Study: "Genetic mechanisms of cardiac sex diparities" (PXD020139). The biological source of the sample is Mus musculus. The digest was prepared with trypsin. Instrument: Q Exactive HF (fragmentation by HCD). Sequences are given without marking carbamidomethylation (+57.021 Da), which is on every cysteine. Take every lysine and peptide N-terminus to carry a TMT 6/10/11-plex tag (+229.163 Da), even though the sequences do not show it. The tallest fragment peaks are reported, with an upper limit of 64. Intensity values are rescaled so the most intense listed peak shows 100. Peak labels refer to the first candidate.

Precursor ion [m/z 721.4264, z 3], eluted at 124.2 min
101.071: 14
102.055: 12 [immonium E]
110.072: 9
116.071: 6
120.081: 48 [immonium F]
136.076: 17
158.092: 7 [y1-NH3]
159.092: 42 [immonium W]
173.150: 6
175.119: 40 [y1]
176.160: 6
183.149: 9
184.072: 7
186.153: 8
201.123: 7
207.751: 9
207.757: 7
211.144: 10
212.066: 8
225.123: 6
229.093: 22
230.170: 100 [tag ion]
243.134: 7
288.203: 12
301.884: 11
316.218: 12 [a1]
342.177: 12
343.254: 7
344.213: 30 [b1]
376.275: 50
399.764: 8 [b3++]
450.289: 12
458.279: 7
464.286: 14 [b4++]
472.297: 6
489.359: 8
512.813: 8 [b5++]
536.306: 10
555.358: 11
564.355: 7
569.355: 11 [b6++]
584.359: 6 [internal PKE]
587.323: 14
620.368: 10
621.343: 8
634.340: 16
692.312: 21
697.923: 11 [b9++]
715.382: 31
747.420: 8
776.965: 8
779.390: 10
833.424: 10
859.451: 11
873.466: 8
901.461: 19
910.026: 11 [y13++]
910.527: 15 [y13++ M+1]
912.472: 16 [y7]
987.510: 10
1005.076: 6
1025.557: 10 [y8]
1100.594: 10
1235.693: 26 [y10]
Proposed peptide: NPKEPLISGWLFFR [high, 99%]
PTMs: only the fixed ones
Calculated mass: 2161.2454 Da
Bonds covered: 8 of 13
Organism: Mus musculus
Order not shown by the fragments: P2-K3, S8-G9, W10-F13